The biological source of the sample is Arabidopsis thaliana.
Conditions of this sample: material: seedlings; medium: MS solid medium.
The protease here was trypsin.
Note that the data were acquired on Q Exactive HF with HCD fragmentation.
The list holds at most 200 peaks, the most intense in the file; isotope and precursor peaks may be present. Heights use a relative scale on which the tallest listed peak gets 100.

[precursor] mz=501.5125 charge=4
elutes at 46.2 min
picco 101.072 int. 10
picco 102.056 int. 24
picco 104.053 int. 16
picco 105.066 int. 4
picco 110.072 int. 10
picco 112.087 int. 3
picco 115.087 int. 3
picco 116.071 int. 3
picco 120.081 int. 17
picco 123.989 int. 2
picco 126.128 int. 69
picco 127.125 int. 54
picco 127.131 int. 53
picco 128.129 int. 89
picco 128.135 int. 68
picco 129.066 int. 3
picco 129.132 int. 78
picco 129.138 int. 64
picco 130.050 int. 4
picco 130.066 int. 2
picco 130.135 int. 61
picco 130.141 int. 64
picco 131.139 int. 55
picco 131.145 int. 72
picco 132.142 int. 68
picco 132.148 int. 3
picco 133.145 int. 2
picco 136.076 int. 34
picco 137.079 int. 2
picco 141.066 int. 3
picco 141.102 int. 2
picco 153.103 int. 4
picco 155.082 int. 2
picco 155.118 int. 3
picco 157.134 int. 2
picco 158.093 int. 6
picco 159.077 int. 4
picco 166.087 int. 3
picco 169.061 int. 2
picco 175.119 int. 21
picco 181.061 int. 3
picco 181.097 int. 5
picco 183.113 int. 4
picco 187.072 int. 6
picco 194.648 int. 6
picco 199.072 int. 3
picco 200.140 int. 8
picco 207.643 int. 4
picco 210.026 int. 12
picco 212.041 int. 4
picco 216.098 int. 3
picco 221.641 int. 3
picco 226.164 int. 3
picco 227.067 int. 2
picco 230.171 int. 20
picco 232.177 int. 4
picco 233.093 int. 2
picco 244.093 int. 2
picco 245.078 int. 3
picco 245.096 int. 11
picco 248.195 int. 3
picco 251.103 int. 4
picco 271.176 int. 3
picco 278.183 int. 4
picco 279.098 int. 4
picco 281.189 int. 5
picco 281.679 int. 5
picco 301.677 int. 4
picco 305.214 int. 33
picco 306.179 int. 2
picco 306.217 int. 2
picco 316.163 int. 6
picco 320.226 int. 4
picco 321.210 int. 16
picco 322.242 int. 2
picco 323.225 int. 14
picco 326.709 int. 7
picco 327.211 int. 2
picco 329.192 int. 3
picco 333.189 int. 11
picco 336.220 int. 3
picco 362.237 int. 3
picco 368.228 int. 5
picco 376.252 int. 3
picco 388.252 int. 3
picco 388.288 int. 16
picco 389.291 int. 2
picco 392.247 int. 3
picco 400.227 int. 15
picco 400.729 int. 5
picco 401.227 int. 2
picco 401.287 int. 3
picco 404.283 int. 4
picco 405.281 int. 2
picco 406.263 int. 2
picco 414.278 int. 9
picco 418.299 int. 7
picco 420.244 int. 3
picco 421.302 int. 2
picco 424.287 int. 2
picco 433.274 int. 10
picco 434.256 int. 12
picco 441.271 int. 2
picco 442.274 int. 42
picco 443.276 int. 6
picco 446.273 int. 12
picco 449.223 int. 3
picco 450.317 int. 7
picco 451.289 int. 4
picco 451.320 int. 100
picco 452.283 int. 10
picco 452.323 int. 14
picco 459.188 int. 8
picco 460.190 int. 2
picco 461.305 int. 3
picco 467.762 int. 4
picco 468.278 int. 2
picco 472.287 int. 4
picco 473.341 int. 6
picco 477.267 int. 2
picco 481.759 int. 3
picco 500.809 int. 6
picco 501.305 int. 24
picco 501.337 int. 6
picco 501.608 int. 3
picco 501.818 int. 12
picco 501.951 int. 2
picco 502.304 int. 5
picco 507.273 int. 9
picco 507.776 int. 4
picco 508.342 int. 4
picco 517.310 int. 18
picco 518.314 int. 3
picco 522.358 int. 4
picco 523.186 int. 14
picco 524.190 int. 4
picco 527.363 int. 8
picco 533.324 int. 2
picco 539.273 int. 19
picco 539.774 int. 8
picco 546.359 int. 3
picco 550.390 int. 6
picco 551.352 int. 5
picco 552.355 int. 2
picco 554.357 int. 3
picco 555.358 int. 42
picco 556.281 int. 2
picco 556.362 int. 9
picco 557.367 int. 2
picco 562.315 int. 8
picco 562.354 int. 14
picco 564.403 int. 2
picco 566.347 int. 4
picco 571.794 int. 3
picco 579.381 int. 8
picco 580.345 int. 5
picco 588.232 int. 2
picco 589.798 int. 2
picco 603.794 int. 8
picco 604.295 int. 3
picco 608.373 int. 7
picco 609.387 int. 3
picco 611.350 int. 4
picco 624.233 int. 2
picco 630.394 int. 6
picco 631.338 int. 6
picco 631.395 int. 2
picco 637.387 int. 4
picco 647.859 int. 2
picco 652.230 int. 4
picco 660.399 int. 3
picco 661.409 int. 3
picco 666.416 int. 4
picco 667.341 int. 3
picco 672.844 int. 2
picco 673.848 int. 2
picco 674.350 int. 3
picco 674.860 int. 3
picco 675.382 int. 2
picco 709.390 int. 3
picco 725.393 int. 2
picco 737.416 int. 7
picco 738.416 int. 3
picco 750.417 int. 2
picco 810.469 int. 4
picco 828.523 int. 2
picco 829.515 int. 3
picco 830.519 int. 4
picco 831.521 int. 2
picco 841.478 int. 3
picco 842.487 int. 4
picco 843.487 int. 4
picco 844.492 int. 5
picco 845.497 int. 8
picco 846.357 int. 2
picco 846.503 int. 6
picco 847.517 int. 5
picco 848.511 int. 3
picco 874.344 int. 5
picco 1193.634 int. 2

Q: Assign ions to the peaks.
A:
- 451.320: y1
- 226.164: y1^2+
- 579.381: y2
- 666.416: y3
- 442.274: b1
- 221.641: b1^2+
- 555.358: b2
- 278.183: b2^2+
- 326.709: b3^2+
- 400.227: b4^2+
- 481.759: b5^2+
- 539.273: b6^2+
- 603.794: b7^2+
- 562.354: y2-NH3
- 281.679: y2-NH3^2+
- 414.278: a1
- 527.363: a2
- 523.186: internal-PM[+15.9949]YD
- 652.230: internal-PM[+15.9949]YDE
- 101.072: immonium Q
- 102.056: immonium E
- 104.053: immonium M
- 110.072: immonium H
- 136.076: immonium Y
- 305.214: tag ion
- 126.128: reporter ion
- 127.125: reporter ion
- 127.131: reporter ion
- 128.129: reporter ion
- 128.135: reporter ion
- 129.132: reporter ion
- 129.138: reporter ion
- 130.135: reporter ion
- 130.141: reporter ion
- 131.139: reporter ion
- 131.145: reporter ion
- 132.142: reporter ion
- 132.148: reporter ion
- 133.145: reporter ion
- 137.079: immonium Y iso1
- 306.217: tag ion iso1
- 327.211: b3^2+ iso1
- 400.729: b4^2+ iso1
- 401.227: b4^2+ iso2
- 443.276: b1 iso1
- 452.323: y1 iso1
- 524.190: internal-PM[+15.9949]YD iso1
- 539.774: b6^2+ iso1
- 556.362: b2 iso1
- 557.367: b2 iso2
- 604.295: b7^2+ iso1

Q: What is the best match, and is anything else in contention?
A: [+304.2071]-HLPM[+15.9949]YDEMSQK[+304.2071] (prob. 0.99)

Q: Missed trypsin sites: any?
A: None.

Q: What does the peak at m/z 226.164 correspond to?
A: The m/z 226.164 peak is y1^2+, meaning the last residue (K), charge 2+.

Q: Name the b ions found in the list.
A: b1, b2, b3, b4, b5, b6 and b7.